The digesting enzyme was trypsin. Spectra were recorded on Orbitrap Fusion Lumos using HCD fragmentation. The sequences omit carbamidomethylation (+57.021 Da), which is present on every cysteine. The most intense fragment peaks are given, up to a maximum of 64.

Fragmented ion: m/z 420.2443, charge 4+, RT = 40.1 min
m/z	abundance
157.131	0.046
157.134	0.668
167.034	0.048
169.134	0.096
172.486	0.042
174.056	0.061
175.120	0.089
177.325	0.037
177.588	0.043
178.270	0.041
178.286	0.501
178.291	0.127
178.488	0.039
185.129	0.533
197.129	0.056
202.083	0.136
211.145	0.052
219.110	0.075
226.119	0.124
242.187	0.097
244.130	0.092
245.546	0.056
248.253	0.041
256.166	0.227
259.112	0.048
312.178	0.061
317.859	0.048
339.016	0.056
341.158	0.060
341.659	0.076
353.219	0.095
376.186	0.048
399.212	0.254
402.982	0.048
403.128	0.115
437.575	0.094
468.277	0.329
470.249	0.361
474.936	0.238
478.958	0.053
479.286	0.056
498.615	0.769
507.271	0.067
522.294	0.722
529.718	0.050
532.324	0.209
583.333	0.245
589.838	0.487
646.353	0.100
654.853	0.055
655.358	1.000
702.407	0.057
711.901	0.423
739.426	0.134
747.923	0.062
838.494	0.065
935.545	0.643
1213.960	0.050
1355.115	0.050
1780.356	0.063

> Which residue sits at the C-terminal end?
That is arginine (R).

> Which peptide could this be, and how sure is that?
IAALMDKPVK[Formyl]LASHR
Conf.: very likely

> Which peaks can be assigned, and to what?
mz,ion
157.134,a2
169.134,internal-PV-CO
175.120,y1
185.129,b2
197.129,internal-PV
244.130,internal-DK
256.166,b3
312.178,y2
353.219,internal-PVK[Formyl]
399.212,y3
468.277,y8^2+
470.249,y4
474.936,y12^3+
498.615,y13^3+
522.294,y14^3+
532.324,y9^2+
583.333,y5
589.838,y10^2+
646.353,y11-H2O^2+
655.358,y11^2+
711.901,y12^2+
739.426,y6
838.494,y7
935.545,y8

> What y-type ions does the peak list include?
y1, y2, y3, y4, y5, y6, y7, y8, y9, y10, y11, y12, y13 and y14.

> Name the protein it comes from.
Uridine phosphorylase (udp, P12758), residues 34 to 48.

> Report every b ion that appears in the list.
b2 and b3.

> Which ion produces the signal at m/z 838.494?
m/z 838.494 is assigned as y7, that is, the last 7 residues (VKLASHR), charge 1+.